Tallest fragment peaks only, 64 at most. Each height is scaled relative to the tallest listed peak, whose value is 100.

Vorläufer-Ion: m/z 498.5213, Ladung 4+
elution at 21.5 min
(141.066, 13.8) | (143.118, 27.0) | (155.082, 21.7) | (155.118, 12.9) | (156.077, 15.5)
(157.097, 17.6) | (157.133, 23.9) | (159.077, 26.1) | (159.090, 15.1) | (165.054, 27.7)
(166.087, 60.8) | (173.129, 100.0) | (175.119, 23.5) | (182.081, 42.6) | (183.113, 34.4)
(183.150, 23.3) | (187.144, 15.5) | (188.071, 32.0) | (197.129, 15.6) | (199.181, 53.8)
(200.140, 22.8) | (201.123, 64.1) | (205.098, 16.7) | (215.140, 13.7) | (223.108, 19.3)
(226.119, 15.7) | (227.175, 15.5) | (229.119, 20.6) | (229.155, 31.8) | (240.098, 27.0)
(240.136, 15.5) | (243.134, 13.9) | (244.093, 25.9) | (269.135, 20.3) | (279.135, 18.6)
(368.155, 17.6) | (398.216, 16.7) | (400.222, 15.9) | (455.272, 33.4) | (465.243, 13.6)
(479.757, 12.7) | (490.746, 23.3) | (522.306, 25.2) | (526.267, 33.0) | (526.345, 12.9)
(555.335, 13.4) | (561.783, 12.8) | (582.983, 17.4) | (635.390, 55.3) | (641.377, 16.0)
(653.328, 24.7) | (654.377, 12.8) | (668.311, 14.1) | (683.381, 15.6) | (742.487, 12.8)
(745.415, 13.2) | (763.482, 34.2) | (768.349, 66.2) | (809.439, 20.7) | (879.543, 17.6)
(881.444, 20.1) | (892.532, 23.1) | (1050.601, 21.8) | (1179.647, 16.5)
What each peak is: 201.123 a2; 635.390 y5; 182.081 y1; 763.482 y6; 522.306 y4; 892.532 y7; 1050.601 y9; 809.439 y14-NH3^2; 229.119 b2; 1179.647 y10; 745.415 y13-NH3^2; 654.377 y11^2
Sequence: LDQQQAKESAEKIRLAY, very high
Mods: none
Mass error: +3.9 ppm
Intensity explained: 22%
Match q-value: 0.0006
Precursor neutral mass: 1990.056 Da
Order not fixed by the main ion series: L1-D2, Q3-A6, S9-A10, R14-A16

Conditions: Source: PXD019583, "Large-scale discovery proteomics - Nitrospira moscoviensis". Derived from Nitrospira moscoviensis. Sample details: strain: M-1; genome: NZ_CP011801.1; material: cells; medium: NOB mineral salts medium with nitrite; setting: membrane bioreactor, steady state; extract: membrane protein fraction (DDM solubilised). Proteolytic enzyme: chymotrypsin. The spectra were recorded on Q Exactive.